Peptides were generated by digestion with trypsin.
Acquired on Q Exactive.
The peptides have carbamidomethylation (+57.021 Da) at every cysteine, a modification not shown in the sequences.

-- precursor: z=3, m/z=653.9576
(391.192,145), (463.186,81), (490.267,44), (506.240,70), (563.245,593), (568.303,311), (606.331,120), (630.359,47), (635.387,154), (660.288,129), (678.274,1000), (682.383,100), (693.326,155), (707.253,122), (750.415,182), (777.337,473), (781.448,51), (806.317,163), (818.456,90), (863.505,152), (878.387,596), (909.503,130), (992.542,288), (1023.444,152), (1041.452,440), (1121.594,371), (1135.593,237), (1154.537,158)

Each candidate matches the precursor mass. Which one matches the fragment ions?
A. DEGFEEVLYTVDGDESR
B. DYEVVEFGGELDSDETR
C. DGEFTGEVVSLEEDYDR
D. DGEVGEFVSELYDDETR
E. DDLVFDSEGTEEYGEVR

A fits best. The number of matched b and y ions is 9 for A, 0 for B, 1 for C, 0 for D and 0 for E.

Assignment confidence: near certain, 99%
Identified fragments: 391.192 y3, 463.186 int. EGFE, 563.245 y5, 678.274 y6, 707.253 b6, 777.337 y7, 806.317 b7, 878.387 y8, 1023.444 y9-H2O, 1041.452 y9, 1154.537 y10